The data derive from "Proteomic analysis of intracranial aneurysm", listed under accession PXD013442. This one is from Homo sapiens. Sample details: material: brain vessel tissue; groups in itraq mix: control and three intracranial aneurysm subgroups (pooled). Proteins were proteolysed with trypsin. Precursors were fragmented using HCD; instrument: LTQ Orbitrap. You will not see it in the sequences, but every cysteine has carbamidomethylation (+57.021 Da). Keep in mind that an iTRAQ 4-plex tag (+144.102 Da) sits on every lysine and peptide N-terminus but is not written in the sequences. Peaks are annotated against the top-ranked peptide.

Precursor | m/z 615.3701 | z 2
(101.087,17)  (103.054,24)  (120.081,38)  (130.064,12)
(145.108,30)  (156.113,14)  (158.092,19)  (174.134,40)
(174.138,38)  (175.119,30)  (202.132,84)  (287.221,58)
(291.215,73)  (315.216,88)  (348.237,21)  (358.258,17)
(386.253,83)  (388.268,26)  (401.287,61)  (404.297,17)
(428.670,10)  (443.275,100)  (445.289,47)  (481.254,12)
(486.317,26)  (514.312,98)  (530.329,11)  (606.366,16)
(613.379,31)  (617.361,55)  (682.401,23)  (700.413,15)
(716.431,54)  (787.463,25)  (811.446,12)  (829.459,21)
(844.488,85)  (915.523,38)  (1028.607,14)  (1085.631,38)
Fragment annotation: 175.119 y1, 401.287 y3, 530.329 y4, 617.361 y5, 716.431 y6, 787.463 y7, 844.488 y8, 915.523 y9, 1028.607 y10, 202.132 b1, 315.216 b2, 386.253 b3, 443.275 b4, 514.312 b5, 613.379 b6, 700.413 b7, 829.459 b8, 158.092 y1-NH3, 682.401 b7-H2O, 811.446 b8-H2O, 174.134 a1, 287.221 a2, 358.258 a3, 486.317 a5, 606.366 precursor-H2O++, 145.108 cleaved tag
Top candidate: GLAGAVSELLR - 99%
Modified residues: only the fixed ones; Molecular formula: C51[13C]3H96N15[15N]O16; Monoisotopic mass: 1228.7261 Da; Share of listed intensity explained: 75%; Bond coverage: 9 of 10; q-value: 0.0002; From protein: Talin-1 (TLN1, Q9Y490); Order not shown by the fragments: none